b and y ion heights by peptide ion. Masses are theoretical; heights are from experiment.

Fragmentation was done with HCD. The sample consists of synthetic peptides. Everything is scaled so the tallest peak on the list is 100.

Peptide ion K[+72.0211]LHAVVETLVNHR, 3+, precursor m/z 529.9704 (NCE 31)
* 156.593 1 y2^2
* 175.119 52 y1
* 213.614 7 y3^2
* 263.148 16 y4^2
* 311.190 14 b5^2
* 312.178 25 y2
* 314.207 9 b2
* 319.690 13 y5^2
* 360.724 7 b6^2
* 370.214 9 y6^2
* 425.245 7 b7^2
* 426.221 77 y3
* 434.735 1 y7^2
* 451.266 12 b3
* 475.769 9 b8^2
* 484.270 6 y8^2
* 522.303 22 b4
* 525.289 100 y4
* 532.311 2 b9^2
* 533.804 2 y9^2
* 569.322 2 y10^2
* 621.372 46 b5
* 637.852 16 y11^2
* 638.373 38 y5
* 694.394 1 y12^2
* 707.396 4 b12^2
* 720.440 35 b6
* 739.421 37 y6
* 849.483 25 b7
* 868.464 11 y7
* 950.531 18 b8
* 967.532 6 y8
* 1063.615 4 b9
* 1066.600 2 y9
* 1137.637 3 y10

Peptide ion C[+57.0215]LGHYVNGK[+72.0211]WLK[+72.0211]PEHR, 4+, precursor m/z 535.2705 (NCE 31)
* 156.593 2 y2^2
* 175.119 33 y1
* 234.605 1 b4^2
* 269.640 20 y4^2
* 274.122 1 b2
* 312.178 24 y2
* 331.143 4 b3
* 346.522 1 y7^3
* 365.671 2 b6^2
* 369.698 8 y5^2
* 422.692 2 b7^2
* 426.240 3 y6^2
* 441.220 5 y3
* 451.203 1 b8^2
* 470.249 1 y10^3
* 519.280 6 y7^2
* 534.270 1 b12^3
* 538.273 100 y4
* 647.849 1 y9^2
* 655.321 1 b15^3
* 704.870 1 y10^2
* 738.389 22 y5
* 754.404 1 y11^2
* 800.901 1 b12^2
* 844.377 1 b7
* 851.473 11 y6
* 901.398 2 b8
* 1037.553 8 y7
* 1237.669 1 y8
* 1294.690 1 y9

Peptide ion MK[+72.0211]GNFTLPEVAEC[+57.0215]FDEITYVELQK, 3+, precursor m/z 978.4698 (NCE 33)
* 147.113 18 y1
* 259.153 3 y4^2
* 275.171 34 y2
* 332.164 17 b2
* 388.255 52 y3
* 389.185 8 b3
* 481.244 4 b8^2
* 503.228 17 b4
* 517.298 83 y4
* 545.766 5 b9^2
* 595.300 6 b10^2
* 616.366 50 y5
* 630.818 3 b11^2
* 650.297 17 b5
* 751.344 18 b6
* 779.430 56 y6
* 864.428 78 b7
* 880.477 100 y7
* 961.481 2 b8
* 993.562 32 y8
* 1090.524 23 b9
* 1122.604 21 y9
* 1189.592 8 b10
* 1237.631 43 y10
* 1260.629 4 b11
* 1273.112 3 y21^2
* 1384.699 30 y11

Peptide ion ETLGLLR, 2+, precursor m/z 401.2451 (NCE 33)
* 175.119 51 y1
* 231.098 4 b2
* 288.203 39 y2
* 344.182 2 b3
* 401.287 40 y3
* 458.309 100 y4
* 571.393 36 y5
* 672.440 4 y6

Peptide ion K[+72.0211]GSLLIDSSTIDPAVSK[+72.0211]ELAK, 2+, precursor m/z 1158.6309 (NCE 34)
* 147.113 16 y1
* 258.145 47 b2
* 345.177 66 b3
* 458.261 34 b4
* 460.277 11 y4
* 571.345 29 b5
* 660.393 12 y5
* 684.429 9 b6
* 747.425 51 y6
* 846.493 12 y7
* 1014.583 100 y9
* 1129.610 28 y10
* 1242.694 11 y11
* 1517.806 11 y14
* 1632.833 28 y15

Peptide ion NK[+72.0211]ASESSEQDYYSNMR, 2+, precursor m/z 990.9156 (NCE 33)
* 175.119 26 y1
* 315.166 100 b2
* 386.203 47 b3
* 507.234 12 y4
* 670.298 24 y5
* 833.361 33 y6
* 1076.447 18 y8
* 1205.489 14 y9
* 1292.521 22 y10
* 1379.553 32 y11
* 1508.596 16 y12
* 1595.628 47 y13
* 1666.665 37 y14

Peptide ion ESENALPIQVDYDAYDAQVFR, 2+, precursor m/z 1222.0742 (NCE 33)
* 175.119 20 y1
* 217.082 14 b2
* 322.187 12 y2
* 346.124 6 b3
* 421.256 7 y3
* 460.167 6 b4
* 531.205 32 b5
* 549.314 7 y4
* 620.352 89 y5
* 735.378 9 y6
* 898.442 9 y7
* 969.479 63 y8
* 1084.506 12 y9
* 1247.569 56 y10
* 1362.596 35 y11
* 1461.664 25 y12
* 1589.723 17 y13
* 1799.860 100 y15

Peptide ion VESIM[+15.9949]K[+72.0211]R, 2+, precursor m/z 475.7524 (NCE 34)
* 175.119 22 y1
* 229.118 53 b2
* 316.150 8 b3
* 318.181 6 y4^2
* 361.697 3 y5^2
* 375.235 18 y2
* 522.270 40 y3
* 635.354 14 y4
* 722.387 100 y5
* 851.429 34 y6

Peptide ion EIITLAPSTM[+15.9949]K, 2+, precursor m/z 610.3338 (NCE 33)
* 147.113 5 y1
* 243.134 16 b2
* 290.144 5 y5^2
* 294.148 6 y2
* 382.205 1 y7^2
* 395.196 6 y3
* 482.228 4 y4
* 579.281 100 y5
* 650.318 53 y6
* 763.402 28 y7

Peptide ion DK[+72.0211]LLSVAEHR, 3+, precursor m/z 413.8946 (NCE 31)
* 156.593 10 y2^2
* 175.119 100 y1
* 256.632 18 y4^2
* 306.167 4 y5^2
* 312.178 25 y2
* 316.150 20 b2
* 349.683 4 y6^2
* 406.225 4 y7^2
* 429.234 8 b3
* 441.220 17 y3
* 462.767 6 y8^2
* 464.753 2 b8^2
* 512.258 53 y4
* 542.318 8 b4
* 611.326 37 y5
* 629.350 8 b5
* 698.358 26 y6
* 799.456 1 b7
* 811.442 4 y7

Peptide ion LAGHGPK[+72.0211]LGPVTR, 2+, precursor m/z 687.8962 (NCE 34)
* 175.119 11 y1
* 185.128 4 b2
* 242.150 3 b3
* 276.167 4 y2
* 379.209 14 b4
* 436.230 14 b5
* 470.285 4 y8^2
* 472.288 5 y4
* 498.795 4 y9^2
* 529.309 19 y5
* 567.325 24 y10^2
* 595.836 13 y11^2
* 631.354 12 y12^2
* 642.393 10 y6
* 733.399 4 b7
* 842.509 3 y7
* 846.483 4 b8
* 903.505 2 b9
* 939.562 48 y8
* 996.584 100 y9
* 1133.643 3 y10
* 1190.664 6 y11

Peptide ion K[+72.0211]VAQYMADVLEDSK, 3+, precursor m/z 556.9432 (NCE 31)
* 147.113 54 y1
* 234.145 40 y2
* 296.153 11 y5^2
* 345.687 4 y6^2
* 349.172 26 y3
* 371.229 21 b3
* 397.199 7 b6^2
* 478.214 23 y4
* 490.231 4 b8^2
* 499.287 54 b4
* 591.298 100 y5
* 596.308 2 b10^2
* 662.351 66 b5
* 690.367 22 y6
* 793.391 8 b6
* 805.394 25 y7
* 864.428 2 b7
* 876.431 38 y8
* 979.455 11 b8
* 1007.471 3 y9
* 1078.524 1 b9
* 1170.535 1 y10
* 1298.593 2 y11

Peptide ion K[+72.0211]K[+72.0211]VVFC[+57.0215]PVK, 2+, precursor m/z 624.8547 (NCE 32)
* 147.113 63 y1
* 246.181 14 y2
* 325.670 2 y5^2
* 343.234 98 y3
* 373.726 12 b5^2
* 401.239 100 b2
* 424.739 7 y7^2
* 500.308 68 b3
* 599.376 23 b4
* 746.445 20 b5
* 1003.528 1 b7

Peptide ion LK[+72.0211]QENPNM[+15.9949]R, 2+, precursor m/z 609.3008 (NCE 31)
* 175.119 15 y1
* 267.129 1 y4^2
* 314.207 77 b2
* 322.154 5 y2
* 324.150 1 y5^2
* 436.197 2 y3
* 442.266 20 b3
* 452.701 1 y7^2
* 533.250 58 y4
* 552.759 14 y8^2
* 571.309 7 b4
* 647.293 29 y5
* 685.352 1 b5
* 776.336 36 y6
* 904.394 100 y7
* 1104.510 2 y8